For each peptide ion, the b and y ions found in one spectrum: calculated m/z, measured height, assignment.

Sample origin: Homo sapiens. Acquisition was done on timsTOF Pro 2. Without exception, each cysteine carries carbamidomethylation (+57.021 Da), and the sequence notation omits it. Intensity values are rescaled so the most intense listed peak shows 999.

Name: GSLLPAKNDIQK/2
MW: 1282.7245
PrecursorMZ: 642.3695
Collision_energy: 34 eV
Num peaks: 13
258.145 197 b3
275.171 352 y2
371.229 192 b4
388.255 344 y3
468.282 237 b5
503.282 397 y4
617.325 197 y5
745.420 282 y6
816.457 139 y7
896.484 237 b9
913.510 999 y8
1009.568 246 b10
1026.594 192 y9

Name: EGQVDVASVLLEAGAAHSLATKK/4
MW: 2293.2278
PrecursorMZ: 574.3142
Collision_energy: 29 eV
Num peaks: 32
315.130 56 b3
376.255 204 y3
392.737 131 y7(2+)
414.198 154 b4
447.293 176 y4
463.775 238 y9(2+)
492.285 305 y10(2+)
527.804 378 y11(2+)
529.225 157 b5
560.377 62 y5
592.325 999 y12(2+)
628.294 319 b6
647.409 67 y6
648.867 867 y13(2+)
699.331 168 b7
705.409 730 y14(2+)
754.943 196 y15(2+)
784.468 207 y7
786.363 266 b8
798.459 266 y16(2+)
833.978 196 y17(2+)
855.505 84 y8
883.512 123 y18(2+)
885.431 168 b9
926.542 131 y9
941.026 235 y19(2+)
983.563 157 y10
998.515 255 b10
1054.589 129 y21(2+)
1054.600 118 y11
1183.643 104 y12
1296.727 101 y13

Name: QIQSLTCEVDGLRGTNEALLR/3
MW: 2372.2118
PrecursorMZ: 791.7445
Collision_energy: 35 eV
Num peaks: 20
242.150 238 b2
370.208 247 b3
401.287 352 y3
457.241 195 b4
570.325 219 b5
600.346 333 y11(2+)
657.860 576 y12(2+)
707.394 452 y13(2+)
771.915 409 y14(2+)
851.931 314 y15(2+)
873.479 162 y8
902.455 666 y16(2+)
958.997 647 y17(2+)
1002.513 480 y18(2+)
1043.515 214 b19(2+)
1059.514 290 b9
1066.542 999 y19(2+)
1123.084 243 y20(2+)
1174.541 266 b10
1231.562 233 b11

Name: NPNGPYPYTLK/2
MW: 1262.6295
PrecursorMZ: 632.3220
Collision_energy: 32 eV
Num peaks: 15
260.197 77 y2
326.146 139 b3
361.245 130 y3
383.167 273 b4
524.308 196 y4
621.361 999 y5
643.283 279 b6
784.424 285 y6
881.477 353 y7
903.400 169 b8
938.498 602 y8
1004.447 154 b9
1052.541 433 y9
1117.531 130 b10
1149.594 68 y10

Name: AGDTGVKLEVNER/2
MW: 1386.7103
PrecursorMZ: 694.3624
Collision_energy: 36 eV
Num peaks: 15
345.140 529 b4
402.162 658 b5
418.204 717 y3
501.230 751 b6
517.273 819 y4
629.325 461 b7
646.315 777 y5
759.400 931 y6
871.452 478 b9
887.495 999 y7
970.520 435 b10
986.563 188 y8
1043.584 410 y9
1084.563 222 b11
1213.606 196 b12

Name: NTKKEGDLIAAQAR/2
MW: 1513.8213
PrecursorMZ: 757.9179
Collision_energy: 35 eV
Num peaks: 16
344.193 245 b3
472.288 489 b4
516.289 398 y5
601.330 999 b5
629.373 449 y6
658.352 398 b6
742.457 652 y7
773.379 601 b7
857.484 632 y8
886.463 296 b8
914.505 520 y9
999.547 408 b9
1043.548 398 y10
1171.643 357 y11
1299.738 601 y12
1340.717 632 b13

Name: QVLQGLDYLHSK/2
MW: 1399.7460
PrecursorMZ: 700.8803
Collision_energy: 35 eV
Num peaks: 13
228.134 937 b2
341.218 999 b3
371.204 599 y3
469.277 637 b4
484.288 724 y4
647.351 737 y5
754.409 624 b7
762.378 437 y6
875.462 749 y7
932.484 762 y8
1060.542 287 y9
1167.616 137 b10
1173.626 986 y10

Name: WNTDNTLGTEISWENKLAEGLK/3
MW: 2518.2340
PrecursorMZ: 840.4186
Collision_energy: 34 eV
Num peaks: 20
301.130 988 b2
402.177 749 b3
436.764 795 y8(2+)
501.285 749 y9(2+)
517.298 931 y5
594.325 659 y10(2+)
637.841 976 y11(2+)
732.295 999 b6
809.428 522 y14(2+)
837.938 829 y15(2+)
845.379 477 b7
894.481 999 y16(2+)
1002.026 851 y18(2+)
1003.448 534 b9
1059.539 454 y19(2+)
1110.063 477 y20(2+)
1132.491 545 b10
1167.085 114 y21(2+)
1187.072 976 b21(2+)
1187.642 114 y10

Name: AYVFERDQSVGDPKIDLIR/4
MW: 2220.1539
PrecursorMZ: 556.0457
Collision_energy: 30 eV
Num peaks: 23
235.108 244 b2
288.203 46 y2
334.176 93 b3
379.250 252 y6(2+)
401.287 290 y3
427.777 476 y7(2+)
513.801 279 y9(2+)
516.314 399 y4
563.335 225 y10(2+)
629.398 999 y5
670.880 372 y12(2+)
757.493 983 y6
766.388 81 b6
854.546 306 y7
870.966 484 y15(2+)
881.415 128 b7
944.500 283 y16(2+)
967.486 105 b17(2+)
969.573 252 y8
1009.474 170 b8
1026.594 105 y9
1096.506 89 b9
1125.663 139 y10

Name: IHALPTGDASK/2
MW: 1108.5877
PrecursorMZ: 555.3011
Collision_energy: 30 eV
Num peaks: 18
234.145 131 y2
251.150 242 b2
305.182 80 y3
322.187 353 b3
420.209 105 y4
435.271 174 b4
477.230 50 y5
532.324 81 b5
578.278 137 y6
633.372 85 b6
675.331 999 y7
690.393 89 b7
788.415 459 y8
805.420 68 b8
859.452 870 y9
876.457 115 b9
963.489 118 b10
996.511 61 y10

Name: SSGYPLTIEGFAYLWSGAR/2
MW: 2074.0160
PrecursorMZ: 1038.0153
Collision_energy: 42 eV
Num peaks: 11
390.210 377 y4
395.156 786 b4
576.289 590 y5
605.293 999 b6
819.425 802 b8
852.436 672 y7
923.473 737 y8
948.467 164 b9
1127.563 901 y10
1152.557 491 b11
1256.606 606 y11

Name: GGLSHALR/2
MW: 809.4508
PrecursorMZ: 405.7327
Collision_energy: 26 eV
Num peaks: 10
288.203 252 y2
315.166 169 b4
359.240 615 y3
452.225 194 b5
496.299 612 y4
523.262 173 b6
583.331 999 y5
636.346 349 b7
696.415 297 y6
753.437 180 y7

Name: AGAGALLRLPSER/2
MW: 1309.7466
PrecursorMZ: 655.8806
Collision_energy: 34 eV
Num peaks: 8
328.162 999 b5
488.246 803 y4
601.330 662 y5
710.431 576 b8
823.515 380 b9
870.516 478 y7
920.568 109 b10
1007.600 109 b11

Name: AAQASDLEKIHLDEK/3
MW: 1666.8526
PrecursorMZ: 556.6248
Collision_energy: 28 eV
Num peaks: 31
271.140 225 b3
276.155 111 y2
321.166 53 y5(2+)
342.177 109 b4
377.708 72 y6(2+)
391.182 102 y3
429.209 54 b5
441.756 75 y7(2+)
504.266 158 y4
506.277 76 y8(2+)
544.236 60 b6
562.819 120 y9(2+)
582.804 73 b11(2+)
620.333 75 y10(2+)
641.325 291 y5
657.320 43 b7
663.849 787 y11(2+)
696.859 113 b13(2+)
699.367 999 y12(2+)
754.409 79 y6
761.381 74 b14(2+)
763.396 652 y13(2+)
786.363 19 b8
798.915 494 y14(2+)
882.504 181 y7
1011.547 74 y8
1027.542 9 b10
1124.631 34 y9
1239.658 60 y10
1326.690 68 y11
1397.727 10 y12